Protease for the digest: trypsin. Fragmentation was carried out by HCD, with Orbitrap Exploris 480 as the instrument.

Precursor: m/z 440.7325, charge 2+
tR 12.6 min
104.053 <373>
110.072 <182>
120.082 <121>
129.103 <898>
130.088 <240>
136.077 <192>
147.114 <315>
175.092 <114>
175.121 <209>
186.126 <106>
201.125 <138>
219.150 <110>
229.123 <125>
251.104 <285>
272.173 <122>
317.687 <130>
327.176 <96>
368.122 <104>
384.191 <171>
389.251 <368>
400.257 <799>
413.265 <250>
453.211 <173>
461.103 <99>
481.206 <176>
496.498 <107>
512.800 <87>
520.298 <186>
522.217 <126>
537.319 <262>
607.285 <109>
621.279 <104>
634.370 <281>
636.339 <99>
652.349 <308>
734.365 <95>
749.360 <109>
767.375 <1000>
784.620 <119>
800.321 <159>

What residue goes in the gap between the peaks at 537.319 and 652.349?
Gap: 115.030 | Match: aspartate (D) | Residue mass: 115.027

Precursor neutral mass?
It comes to 879.450 Da, via (m/z − 1.00728) × 2.

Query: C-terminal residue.
Lysine, K.

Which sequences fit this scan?
LDDHPGVK, probability 0.99

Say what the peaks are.
767.375  y7
129.103  y1-H2O
400.257  y4
147.114  y1
652.349  y6
537.319  y5
130.088  y1-NH3
110.072  imm H
481.206  b4
453.211  a4
384.191  y7(2+)
201.125  a2
229.123  b2
749.360  y7-H2O
368.122  internal DDH

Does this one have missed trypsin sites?
No missed sites.